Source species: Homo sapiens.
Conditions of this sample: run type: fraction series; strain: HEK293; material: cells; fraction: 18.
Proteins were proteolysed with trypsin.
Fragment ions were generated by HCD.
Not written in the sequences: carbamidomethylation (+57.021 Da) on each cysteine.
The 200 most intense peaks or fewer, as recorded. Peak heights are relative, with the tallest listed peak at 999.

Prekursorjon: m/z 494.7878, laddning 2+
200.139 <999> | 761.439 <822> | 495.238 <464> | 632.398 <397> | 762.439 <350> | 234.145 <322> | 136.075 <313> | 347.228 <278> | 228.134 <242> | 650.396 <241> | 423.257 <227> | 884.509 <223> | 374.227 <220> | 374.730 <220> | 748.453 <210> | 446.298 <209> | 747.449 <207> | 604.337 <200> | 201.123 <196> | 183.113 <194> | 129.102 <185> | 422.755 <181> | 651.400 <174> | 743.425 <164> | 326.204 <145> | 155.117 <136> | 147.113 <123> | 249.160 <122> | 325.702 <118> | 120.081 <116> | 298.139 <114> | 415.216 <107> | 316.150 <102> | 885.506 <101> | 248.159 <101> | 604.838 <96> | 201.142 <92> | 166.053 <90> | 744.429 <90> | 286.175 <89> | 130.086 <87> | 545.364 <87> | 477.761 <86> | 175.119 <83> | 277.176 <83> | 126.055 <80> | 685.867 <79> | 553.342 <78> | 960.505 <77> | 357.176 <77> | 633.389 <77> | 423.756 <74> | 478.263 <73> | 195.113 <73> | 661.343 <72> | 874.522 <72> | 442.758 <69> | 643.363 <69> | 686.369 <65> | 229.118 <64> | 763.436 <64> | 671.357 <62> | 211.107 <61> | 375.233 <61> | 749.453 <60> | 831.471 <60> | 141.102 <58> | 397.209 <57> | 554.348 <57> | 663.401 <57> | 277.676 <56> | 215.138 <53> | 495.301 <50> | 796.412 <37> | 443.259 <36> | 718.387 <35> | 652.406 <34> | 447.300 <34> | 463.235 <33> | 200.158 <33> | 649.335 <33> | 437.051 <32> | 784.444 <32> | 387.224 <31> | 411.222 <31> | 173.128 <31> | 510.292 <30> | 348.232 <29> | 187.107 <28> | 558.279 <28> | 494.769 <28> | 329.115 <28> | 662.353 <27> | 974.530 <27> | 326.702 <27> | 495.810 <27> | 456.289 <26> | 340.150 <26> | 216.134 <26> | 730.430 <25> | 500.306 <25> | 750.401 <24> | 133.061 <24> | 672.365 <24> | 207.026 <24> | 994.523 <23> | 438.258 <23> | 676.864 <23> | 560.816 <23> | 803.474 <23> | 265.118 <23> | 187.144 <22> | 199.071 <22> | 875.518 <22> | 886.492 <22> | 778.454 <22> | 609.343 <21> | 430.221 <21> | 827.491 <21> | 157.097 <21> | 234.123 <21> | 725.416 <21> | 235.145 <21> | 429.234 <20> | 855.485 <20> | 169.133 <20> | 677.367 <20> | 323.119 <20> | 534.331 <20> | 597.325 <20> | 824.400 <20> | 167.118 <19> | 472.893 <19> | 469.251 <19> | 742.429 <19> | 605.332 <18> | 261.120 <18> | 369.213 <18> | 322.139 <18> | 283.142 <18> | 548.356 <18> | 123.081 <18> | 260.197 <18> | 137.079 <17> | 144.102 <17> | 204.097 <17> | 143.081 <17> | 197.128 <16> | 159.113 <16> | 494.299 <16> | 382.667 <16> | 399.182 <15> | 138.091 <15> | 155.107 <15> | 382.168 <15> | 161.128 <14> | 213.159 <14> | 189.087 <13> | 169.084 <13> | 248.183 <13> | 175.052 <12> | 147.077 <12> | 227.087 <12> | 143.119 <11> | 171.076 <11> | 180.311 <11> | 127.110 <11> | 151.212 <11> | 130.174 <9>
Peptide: NLQ[+0.9840]SVVLSK (firm, 99%)
Chemical formula: C43H77N11O15
Monoisotopic mass: 987.5601 Da
Precursor mass error: +1.0 ppm
Cleavages seen: 8 of 8
Source protein: DNA mismatch repair protein Msh2 (MSH2, P43246)
Location: 74-82
Observed mass: 987.561 Da
Annotation: a2 at 200.139 | y7 at 761.439 | y6 at 632.398 | y7 13C at 762.439 | y2 at 234.145 | y3 at 347.228 | b2 at 228.134 | y4 at 446.298 | y1-H2O at 129.102 | y7-H2O at 743.425 | y1 at 147.113 | int. Q[+0.9840]SV-H2O at 298.139 | int. Q[+0.9840]SVV at 415.216 | int. Q[+0.9840]SV at 316.150 | a2 13C at 201.142 | y7-H2O 13C at 744.429 | int. SVV at 286.175 | y1-NH3 at 130.086 | y5 at 545.364 | b3 at 357.176 | y8 at 874.522 | y7 13C2 at 763.436 | b2-NH3 at 211.107 | y4-NH3^2 at 215.138 | y4 13C at 447.300 | y3 13C at 348.232 | b3-NH3 at 340.150 | y2-H2O at 216.134 | y8 13C at 875.518 | y2 13C at 235.145 | int. LQ[+0.9840]SV at 429.234